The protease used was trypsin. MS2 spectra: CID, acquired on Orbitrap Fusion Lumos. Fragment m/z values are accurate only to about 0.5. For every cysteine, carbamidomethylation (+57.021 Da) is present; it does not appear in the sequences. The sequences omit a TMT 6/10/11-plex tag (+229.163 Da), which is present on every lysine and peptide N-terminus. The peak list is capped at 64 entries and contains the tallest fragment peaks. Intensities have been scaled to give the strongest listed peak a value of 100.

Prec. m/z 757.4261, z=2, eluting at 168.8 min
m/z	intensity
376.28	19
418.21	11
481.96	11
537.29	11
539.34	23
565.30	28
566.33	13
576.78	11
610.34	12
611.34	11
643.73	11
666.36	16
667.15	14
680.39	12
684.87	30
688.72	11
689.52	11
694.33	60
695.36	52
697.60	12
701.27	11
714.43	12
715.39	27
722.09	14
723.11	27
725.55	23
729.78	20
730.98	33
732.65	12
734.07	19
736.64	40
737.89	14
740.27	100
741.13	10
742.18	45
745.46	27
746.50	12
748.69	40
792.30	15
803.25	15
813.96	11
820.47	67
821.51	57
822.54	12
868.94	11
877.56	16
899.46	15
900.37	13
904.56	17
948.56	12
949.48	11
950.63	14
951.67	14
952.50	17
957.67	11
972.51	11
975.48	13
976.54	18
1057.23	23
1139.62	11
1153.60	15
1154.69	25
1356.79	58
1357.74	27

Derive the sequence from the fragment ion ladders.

With a charge of 2+, the precursor at m/z 757.4261 amounts to 1512.838 Da as a neutral molecule.

y ladder from the C-terminus, baseline water + proton = 19.018:
y1 376.28: +357.26 = K(+229.16)
y2 539.34: +163.06 = Y
y3 610.34: +71.00 = A
y5 820.47: +210.13 = a gap that fits L/I + P (order open)
y ion 1153.60: +333.13 = a gap that fits F + W, or M(+15.99) + W (order open)
Last y -> MH+ (whole peptide): 360.24 = M with the terminal +229.16

b ladder, starting at 1.007 for a proton, read from the N-terminus:
b2 418.21: +417.20 = a gap that fits G + M, or S + T, after taking off the terminal +229.16 (order open)
b3 565.30: +147.09 = F
b4 694.33: +129.03 = E
b6 904.56: +210.23 = a gap that fits L/I + P (order open)
b7 975.48: +70.92 = A
Last b ion to MH+ minus water: 520.35 = a gap that fits K(+229.16) + Y (order open)

Joining the ladders at b 418.21 and y 1153.60: 56.96 = G

Putting the steps together: MGFE[210.23 Da]AYK. This is not a full sequence.

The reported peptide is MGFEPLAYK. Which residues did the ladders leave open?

Gap 210.23 -> PL (210.137)
Peptide mass: 1512.842 Da (calculated).

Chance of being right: 0.99
Peaks accounted for:
376.28 y1
539.34 y2
610.34 y3
820.47 y5
1153.60 y8
418.21 b2
565.30 b3
694.33 b4
904.56 b6
975.48 b7
537.29 a3
666.36 a4
748.69 prec-H2O++
566.33 b3 13C